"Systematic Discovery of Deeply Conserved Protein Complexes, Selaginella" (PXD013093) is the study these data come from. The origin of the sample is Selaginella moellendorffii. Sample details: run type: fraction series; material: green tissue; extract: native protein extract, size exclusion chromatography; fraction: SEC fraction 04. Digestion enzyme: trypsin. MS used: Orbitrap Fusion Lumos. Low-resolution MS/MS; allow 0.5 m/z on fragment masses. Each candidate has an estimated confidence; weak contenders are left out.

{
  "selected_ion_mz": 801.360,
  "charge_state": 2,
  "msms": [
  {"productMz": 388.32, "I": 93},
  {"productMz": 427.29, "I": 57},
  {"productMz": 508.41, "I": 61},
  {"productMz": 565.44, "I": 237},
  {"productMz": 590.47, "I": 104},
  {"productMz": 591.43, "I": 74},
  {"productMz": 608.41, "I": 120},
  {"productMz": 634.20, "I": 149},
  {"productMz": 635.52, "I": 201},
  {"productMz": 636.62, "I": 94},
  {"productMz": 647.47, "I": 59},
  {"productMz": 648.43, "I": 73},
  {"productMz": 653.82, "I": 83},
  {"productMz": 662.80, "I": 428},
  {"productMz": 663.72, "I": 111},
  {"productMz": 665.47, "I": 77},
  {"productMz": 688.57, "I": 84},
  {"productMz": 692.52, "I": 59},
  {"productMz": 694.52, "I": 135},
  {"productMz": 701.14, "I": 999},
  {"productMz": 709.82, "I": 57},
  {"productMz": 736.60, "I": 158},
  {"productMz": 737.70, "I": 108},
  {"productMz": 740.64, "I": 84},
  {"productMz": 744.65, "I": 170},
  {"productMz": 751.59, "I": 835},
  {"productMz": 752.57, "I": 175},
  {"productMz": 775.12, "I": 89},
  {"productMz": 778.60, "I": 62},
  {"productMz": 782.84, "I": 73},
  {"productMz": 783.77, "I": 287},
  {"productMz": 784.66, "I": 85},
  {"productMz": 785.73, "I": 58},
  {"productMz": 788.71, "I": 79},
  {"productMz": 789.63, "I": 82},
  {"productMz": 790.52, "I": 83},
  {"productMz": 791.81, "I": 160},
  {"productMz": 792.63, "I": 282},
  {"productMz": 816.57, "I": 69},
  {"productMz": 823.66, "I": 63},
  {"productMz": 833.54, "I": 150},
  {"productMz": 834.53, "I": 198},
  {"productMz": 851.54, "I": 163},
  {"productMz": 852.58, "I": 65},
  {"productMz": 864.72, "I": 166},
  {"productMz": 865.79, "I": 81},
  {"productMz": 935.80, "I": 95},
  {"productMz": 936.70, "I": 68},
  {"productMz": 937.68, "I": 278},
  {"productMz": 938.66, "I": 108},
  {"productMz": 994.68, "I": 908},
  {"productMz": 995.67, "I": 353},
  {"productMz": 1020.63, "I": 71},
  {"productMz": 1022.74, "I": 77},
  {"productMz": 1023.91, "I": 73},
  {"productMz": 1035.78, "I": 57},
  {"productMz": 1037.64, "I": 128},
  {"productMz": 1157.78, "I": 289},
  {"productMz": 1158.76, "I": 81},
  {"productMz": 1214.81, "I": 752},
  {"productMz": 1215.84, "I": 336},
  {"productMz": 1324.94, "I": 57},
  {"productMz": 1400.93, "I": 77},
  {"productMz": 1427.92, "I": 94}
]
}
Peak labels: 508.41 is y4 | 565.44 is y5 | 694.52 is y6 | 751.59 is y7 | 937.68 is y8 | 994.68 is y9 | 1157.78 is y10 | 1214.81 is y11 | 1400.93 is y12 | 701.14 is y12++ | 744.65 is y13++ | 388.32 is b3 | 608.41 is b5 | 665.47 is b6 | 851.54 is b7 | 1037.64 is b9 | 1427.92 is b13 | 427.29 is b4-H2O | 590.47 is b5-H2O | 647.47 is b6-H2O | 648.43 is b6-NH3 | 833.54 is b7-H2O | 834.53 is b7-NH3 | 1020.63 is b9-NH3 | 792.63 is p-H2O++ | 752.57 is y7 isotope | 852.58 is b7 isotope | 938.66 is y8 isotope | 995.67 is y9 isotope | 1158.76 is y10 isotope | 1215.84 is y11 isotope
Top hit: NSWGYGWGEGGYIR
ID confidence: confident
PTMs: none; Monoisotopic mass: 1600.7059 Da; Measured neutral mass: 1600.705 Da; Order not shown by the fragments: G11-I13